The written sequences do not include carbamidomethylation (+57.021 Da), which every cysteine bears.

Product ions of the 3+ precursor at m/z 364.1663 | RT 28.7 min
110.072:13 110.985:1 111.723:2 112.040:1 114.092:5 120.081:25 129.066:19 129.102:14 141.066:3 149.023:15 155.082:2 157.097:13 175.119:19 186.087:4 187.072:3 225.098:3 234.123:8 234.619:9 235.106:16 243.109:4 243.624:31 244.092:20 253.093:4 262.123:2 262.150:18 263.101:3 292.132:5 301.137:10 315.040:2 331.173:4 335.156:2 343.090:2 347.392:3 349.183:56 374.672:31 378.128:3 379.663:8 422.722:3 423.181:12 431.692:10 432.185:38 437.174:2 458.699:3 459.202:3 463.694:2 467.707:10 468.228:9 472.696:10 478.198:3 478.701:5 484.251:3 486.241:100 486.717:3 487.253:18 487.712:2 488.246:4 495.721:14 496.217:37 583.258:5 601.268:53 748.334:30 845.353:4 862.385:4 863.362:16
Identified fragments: 175.12 [y(1)], 262.15 [y(2)], 349.18 [y(3)], 486.24 [y(4)], 243.62 [y(4)++], 601.27 [y(5)], 301.14 [y(5)++], 748.33 [y(6)], 374.67 [y(6)++], 863.36 [y(7)], 432.19 [y(7)++], 467.71 [y(8)++], 496.22 [y(9)++], 157.10 [b(2)], 331.17 [y(3)-H2O], 468.23 [y(4)-H2O], 234.62 [y(4)-H2O++], 583.26 [y(5)-H2O], 292.13 [y(5)-H2O++], 845.35 [y(7)-H2O], 423.18 [y(7)-H2O++], 129.10 [a(2)], 129.07 [int. GA], 187.07 [int. AN[Deamidated]], 225.10 [int. HS], 235.11 [int. N[Deamidated]F-CO], 244.09 [int. GAN[Deamidated]], 253.09 [int. DH], 263.10 [int. N[Deamidated]F], 378.13 [int. N[Deamidated]FD], 110.07 [imm. H], 120.08 [imm. F]
Candidates, best first:
  VGAN[Deamidated]FDHSSR (confidence 99%)
Modified residues: deamidation on N4
Molecular formula: C45H67N15O17
Intensity explained: 81%
Protein match: Centrosomal AT-AC splicing factor (CENATAC, Q86UT8)
Location: 282-291

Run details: Taxonomy: Homo sapiens. Proteolysis: trypsin. Fragmentation mode: HCD.